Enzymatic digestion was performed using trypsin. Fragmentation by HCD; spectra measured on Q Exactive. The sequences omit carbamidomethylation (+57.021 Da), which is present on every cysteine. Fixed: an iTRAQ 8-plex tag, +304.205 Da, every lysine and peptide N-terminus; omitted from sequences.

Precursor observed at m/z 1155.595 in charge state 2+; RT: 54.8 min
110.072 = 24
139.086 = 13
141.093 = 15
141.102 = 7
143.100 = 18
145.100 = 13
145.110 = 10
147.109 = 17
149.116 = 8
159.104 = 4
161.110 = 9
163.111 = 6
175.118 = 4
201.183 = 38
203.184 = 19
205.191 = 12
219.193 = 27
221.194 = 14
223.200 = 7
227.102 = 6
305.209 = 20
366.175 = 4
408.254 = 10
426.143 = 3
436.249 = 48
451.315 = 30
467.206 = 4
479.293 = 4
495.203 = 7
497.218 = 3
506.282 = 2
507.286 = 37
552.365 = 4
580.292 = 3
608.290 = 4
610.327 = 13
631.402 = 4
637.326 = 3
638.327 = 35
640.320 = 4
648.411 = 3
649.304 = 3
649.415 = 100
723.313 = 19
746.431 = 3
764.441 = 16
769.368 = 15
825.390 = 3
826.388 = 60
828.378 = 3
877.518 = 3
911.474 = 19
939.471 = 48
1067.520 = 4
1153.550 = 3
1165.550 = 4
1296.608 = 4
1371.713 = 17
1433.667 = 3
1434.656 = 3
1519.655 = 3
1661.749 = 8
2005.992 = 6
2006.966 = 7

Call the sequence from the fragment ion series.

A neutral mass of 2309.175 Da follows from the precursor at m/z 1155.595 with charge 2+.

y series from the C-terminal end, starting value H2O + H+ (19.018):
y1 451.315: +432.297 = K(+304.21)
y2 552.365: +101.050 = T
y3 649.415: +97.050 = P
y4 764.441: +115.026 = D
y5 877.518: +113.077 = L/I
y 1371.713: +494.195 = residues left unassigned
Gap between the last y ion and the whole peptide (MH+): 938.47 = residues left unassigned

From the N-terminus, the b series, with one proton (1.007) as its origin:
b1 436.249: +435.242 = M with the terminal +304.21
b2 507.286: +71.037 = A
b3 638.327: +131.041 = M
b4 769.368: +131.041 = M
b5 826.388: +57.020 = G
b6 939.471: +113.083 = L/I
b 1296.608: +357.137 = residues left unassigned
b 1433.667: +137.059 = H

Together the steps give MAMMGL<gap 357.137>HLDPTK, with each open stretch written as its mass. Any L could be I.

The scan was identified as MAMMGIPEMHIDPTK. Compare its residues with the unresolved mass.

357.137 = PEM (calculated 357.136)
The peptide's calculated mass is 2309.187 Da.

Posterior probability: 99%
Explained peaks:
110.072 imm H
227.102 internal PE
305.209 intact tag
366.175 internal HID
408.254 a(1)
436.249 b(1)
451.315 y(1)
479.293 a(2)
495.203 internal PEMH
497.218 internal MHID
507.286 b(2)
552.365 y(2)
610.327 a(3)
631.402 y(3)-H2O
638.327 b(3)
649.415 y(3)
723.313 internal PEMHID
746.431 y(4)-H2O
764.441 y(4)
769.368 b(4)
826.388 b(5)
877.518 y(5)
911.474 a(6)
939.471 b(6)
1296.608 b(9)
1371.713 y(9)
1433.667 b(10)